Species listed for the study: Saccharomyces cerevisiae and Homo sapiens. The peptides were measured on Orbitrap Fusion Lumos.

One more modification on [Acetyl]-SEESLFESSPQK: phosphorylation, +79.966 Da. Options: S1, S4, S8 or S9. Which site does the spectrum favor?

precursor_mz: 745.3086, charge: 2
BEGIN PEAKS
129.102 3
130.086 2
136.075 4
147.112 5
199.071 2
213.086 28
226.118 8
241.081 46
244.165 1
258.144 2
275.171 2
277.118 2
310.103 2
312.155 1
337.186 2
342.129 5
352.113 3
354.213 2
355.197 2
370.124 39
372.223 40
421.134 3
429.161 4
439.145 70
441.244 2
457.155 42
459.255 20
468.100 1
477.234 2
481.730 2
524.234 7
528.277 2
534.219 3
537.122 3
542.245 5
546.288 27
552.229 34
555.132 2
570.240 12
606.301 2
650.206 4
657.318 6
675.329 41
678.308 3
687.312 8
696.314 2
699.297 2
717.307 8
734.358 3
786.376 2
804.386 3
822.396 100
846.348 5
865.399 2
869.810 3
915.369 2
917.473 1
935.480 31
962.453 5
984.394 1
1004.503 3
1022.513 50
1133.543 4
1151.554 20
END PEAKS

The answer is S1, corresponding to [Acetyl]-S[Phospho]EESLFESSPQK. Localization to S1 is in line with b(3) at 468.100, y(9) at 1022.513 and y(10) at 1151.554; localization to S4 is not. It is S1, and not S8, that fits y(6) at 675.329, y(7) at 822.396 and y(9) at 1022.513. The signal assigned to y(6) at 675.329, y(7) at 822.396 and y(9) at 1022.513 is compatible with S1 and not with S9.

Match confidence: high
Fragment annotation:
y(1): 147.11
y(2): 275.17
y(3): 372.22
y(4): 459.26
y(5): 546.29
y(6): 675.33
y(7): 822.40
y(8): 935.48
y(9): 1022.51
y(10): 1151.55
b(3): 468.10
b(4): 555.13
y(1)-H2O: 129.10
y(1)-NH3: 130.09
y(2)-NH3: 258.14
y(3)-H2O: 354.21
y(3)-NH3: 355.20
y(4)-H2O: 441.24
y(5)-H2O: 528.28
y(6)-H2O: 657.32
y(7)-H2O: 804.39
y(8)-H2O: 917.47
y(9)-H2O: 1004.50
y(10)-H2O: 1133.54
b(2)-H3PO4: 241.08
b(3)-H3PO4: 370.12
b(4)-H3PO4: 457.16
b(4)-H2O: 537.12
b(5)-H3PO4: 570.24
b(5)-H2O: 650.21
b(6)-H3PO4: 717.31
b(7)-H3PO4: 846.35
parent-H3PO4²⁺: 696.31
int. PQ: 226.12
int. FE: 277.12
int. ESLF: 477.23